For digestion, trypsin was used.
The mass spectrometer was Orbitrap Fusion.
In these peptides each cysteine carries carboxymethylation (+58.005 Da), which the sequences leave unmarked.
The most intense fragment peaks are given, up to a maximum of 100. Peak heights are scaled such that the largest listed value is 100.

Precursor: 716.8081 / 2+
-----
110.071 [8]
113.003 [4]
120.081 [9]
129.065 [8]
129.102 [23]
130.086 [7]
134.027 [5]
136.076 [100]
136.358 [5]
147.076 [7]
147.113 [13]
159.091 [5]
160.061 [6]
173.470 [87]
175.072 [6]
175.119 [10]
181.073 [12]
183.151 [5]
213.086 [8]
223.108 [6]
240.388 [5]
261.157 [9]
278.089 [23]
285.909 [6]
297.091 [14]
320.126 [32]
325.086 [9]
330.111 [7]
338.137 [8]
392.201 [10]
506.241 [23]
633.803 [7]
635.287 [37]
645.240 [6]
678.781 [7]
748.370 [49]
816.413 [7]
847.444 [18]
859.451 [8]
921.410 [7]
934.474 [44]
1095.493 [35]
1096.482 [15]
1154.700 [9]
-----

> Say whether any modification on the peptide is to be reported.
None.

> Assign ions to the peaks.
  129.102 y1-H2O
  130.086 y1-NH3
  136.076 imm. Y
  147.076 a2
  147.113 y1
  175.072 b2
  261.157 y2
  297.091 internal YC-CO
  320.126 b3-H2O
  325.086 internal YC
  338.137 b3
  392.201 y3
  506.241 y4
  635.287 y5
  748.370 y6
  847.444 y7
  934.474 y8
  1095.493 y9

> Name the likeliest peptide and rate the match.
SSYCSVIENMNK, 99%

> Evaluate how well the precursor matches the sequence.
We calculate m/z 716.8078, so the error is +0.4 ppm.